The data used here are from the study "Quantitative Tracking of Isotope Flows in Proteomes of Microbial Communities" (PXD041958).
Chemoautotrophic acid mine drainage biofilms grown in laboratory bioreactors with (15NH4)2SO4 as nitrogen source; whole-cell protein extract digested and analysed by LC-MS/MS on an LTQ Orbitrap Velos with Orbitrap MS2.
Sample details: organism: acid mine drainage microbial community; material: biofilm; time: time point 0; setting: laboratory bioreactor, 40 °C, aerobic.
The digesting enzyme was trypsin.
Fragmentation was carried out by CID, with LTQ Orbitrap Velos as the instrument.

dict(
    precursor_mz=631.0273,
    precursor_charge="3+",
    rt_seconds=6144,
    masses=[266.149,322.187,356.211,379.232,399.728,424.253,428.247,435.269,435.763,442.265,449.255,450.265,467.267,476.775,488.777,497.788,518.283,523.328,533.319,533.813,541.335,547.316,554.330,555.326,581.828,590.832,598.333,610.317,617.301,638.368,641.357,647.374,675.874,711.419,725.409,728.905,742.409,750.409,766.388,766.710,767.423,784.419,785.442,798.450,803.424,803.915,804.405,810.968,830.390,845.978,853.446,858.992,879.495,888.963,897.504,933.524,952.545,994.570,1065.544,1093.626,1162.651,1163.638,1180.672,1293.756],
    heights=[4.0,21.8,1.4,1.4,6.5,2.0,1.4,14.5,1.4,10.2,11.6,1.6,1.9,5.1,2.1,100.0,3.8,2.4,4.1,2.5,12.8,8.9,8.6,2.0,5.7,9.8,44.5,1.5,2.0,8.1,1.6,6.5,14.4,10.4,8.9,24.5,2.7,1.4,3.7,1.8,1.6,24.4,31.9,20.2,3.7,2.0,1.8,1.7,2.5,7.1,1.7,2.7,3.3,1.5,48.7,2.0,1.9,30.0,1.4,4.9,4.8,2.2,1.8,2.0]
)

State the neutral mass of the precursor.
Mass (neutral) 1890.060 Da, computed as (m/z − 1.00728) × 3.

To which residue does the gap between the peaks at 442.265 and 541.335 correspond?
The spacing comes out at 99.070. That corresponds to valine (V), residue mass 99.068.

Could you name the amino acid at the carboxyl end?
R, that is, arginine.

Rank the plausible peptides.
VTAGLVGGEIPVSLYLFR
Estimated confidence: 99%

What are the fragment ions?
y2: 322.187
y3: 435.269
y4: 598.333
y5: 711.419
y5^2: 356.211
y6: 798.450
y6^2: 399.728
y8^2: 497.788
y9^2: 554.330
y12^2: 675.874
y13^2: 725.409
y16^2: 845.978
b5: 442.265
b6: 541.335
b9: 784.419
b10: 897.504
b12: 1093.626
b5-18: 424.253
b6-18: 523.328
b10-18: 879.495
b13-18: 1162.651

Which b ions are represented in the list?
b5, b6, b9, b10 and b12.

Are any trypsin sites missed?
None.